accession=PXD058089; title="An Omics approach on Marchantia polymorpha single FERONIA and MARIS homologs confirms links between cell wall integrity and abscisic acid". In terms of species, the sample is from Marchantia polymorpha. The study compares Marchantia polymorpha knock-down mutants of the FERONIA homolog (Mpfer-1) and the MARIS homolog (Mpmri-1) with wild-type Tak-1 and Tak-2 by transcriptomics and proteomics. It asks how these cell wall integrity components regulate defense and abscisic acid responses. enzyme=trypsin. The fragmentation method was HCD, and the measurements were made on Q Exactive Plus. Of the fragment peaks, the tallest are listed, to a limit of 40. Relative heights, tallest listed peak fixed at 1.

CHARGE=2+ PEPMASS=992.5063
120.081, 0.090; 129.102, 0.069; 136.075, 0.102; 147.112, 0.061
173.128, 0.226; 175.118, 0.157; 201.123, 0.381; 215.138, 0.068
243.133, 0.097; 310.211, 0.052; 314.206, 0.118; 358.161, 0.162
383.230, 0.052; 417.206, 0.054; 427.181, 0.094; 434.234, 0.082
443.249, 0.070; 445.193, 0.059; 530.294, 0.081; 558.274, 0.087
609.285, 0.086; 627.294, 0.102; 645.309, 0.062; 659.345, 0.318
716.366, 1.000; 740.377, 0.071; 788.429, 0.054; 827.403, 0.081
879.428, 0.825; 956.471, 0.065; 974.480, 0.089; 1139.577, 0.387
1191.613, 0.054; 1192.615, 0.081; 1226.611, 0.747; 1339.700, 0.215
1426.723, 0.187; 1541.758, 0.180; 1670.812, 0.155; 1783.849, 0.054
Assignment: TVLEDSLSFLYGPQSTAR (prob. 99%)
Modified residues: none
Molecular formula: C88H138N22O30
Intensity explained: 88%
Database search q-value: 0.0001
Residues the ladder does not order: T1-V2, F9-L10, P13-Q14, S15-A17
Peak assignments: 175.118 [y1 +R]; 434.234 [y4 +STA]; 659.345 [y6 +PQ]; 716.366 [y7 +G]; 879.428 [y8 +Y]; 1139.577 [y10 +FL]; 1226.611 [y11 +S]; 1339.700 [y12 +L]; 1426.723 [y13 +S]; 1541.758 [y14 +D]; 1670.812 [y15 +E]; 201.123 [b2 +TV]; 314.206 [b3 +L]; 443.249 [b4 +E]; 558.274 [b5 +D]; 645.309 [b6 +S]; 417.206 [y4-17]; 627.294 [b6-18]; 740.377 [b7-18]; 827.403 [b8-18]; 974.480 [b9-18]; 173.128 [a2]; 215.138 [int LE-28]; 243.133 [int LE]; 358.161 [int LED]; 445.193 [int LEDS]; 120.081 [imm. F]; 136.075 [imm. Y]